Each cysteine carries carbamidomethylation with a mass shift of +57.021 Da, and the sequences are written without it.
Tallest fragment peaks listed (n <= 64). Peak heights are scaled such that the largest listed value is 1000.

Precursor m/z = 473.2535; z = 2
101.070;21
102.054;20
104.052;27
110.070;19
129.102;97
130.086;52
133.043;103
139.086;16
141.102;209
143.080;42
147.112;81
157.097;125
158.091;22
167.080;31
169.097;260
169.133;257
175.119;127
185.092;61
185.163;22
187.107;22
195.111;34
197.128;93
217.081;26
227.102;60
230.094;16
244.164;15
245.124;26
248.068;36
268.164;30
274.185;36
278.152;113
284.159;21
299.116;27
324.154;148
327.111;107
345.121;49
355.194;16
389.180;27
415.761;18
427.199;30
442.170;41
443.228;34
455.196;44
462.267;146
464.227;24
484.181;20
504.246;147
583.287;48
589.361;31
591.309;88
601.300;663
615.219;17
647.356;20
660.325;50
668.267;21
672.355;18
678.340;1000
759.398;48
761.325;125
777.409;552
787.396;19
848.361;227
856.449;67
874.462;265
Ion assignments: 175.119 (y1 +R), 462.267 (y4 +SLS), 591.309 (y5 +E), 678.340 (y6 +S), 777.409 (y7 +V), 874.462 (y8 +P), 169.097 (b2 +AP), 268.164 (b3 +V), 355.194 (b4 +S), 158.091 (y1-17), 245.124 (y2-17), 660.325 (y6-18), 759.398 (y7-18), 856.449 (y8-18), 141.102 (a2), 169.133 (internal PV-28), 187.107 (internal VS), 197.128 (internal PV), 217.081 (internal SE), 284.159 (internal PVS), 102.054 (imm(E))
Rank 1: APVSESLSR - near certain
Bonds covered: 6 of 8 | Observed mass: 944.492 Da | Order not fixed by the main ion series: S6-S8

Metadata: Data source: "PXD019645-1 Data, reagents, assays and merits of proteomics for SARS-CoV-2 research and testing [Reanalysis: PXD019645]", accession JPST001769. Proteolysis was carried out with trypsin. Tandem mass spectra were obtained on Orbitrap Fusion Lumos.